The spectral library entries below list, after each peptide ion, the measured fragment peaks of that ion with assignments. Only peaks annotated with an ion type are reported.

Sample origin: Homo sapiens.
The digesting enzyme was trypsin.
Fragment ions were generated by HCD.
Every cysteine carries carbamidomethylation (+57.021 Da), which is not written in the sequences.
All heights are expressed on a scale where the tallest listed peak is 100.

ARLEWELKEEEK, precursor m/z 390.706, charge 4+
470.270[100] [b4]
159.091[99] [Imm-W]
129.102[91] [y1-H2O]
443.729[91] [y7-H2O^2]
211.119[79] [b2-NH3]
228.145[78] [b2]
341.229[44] [b3]
534.238[41] [y4]
662.334[40] [y5]
388.214[38] [y6^2]
147.113[36] [y1]
258.144[34] [y2-H2O]
442.277[33] [a4]
276.155[32] [y2]
130.086[25] [y1-NH3]
313.234[24] [a3]
656.345[23] [b5]
516.229[20] [y4-H2O]
387.185[19] [y3-H2O]
775.417[18] [y6]
331.671[14] [y5^2]
545.773[14] [y8^2]
Match probability: 99%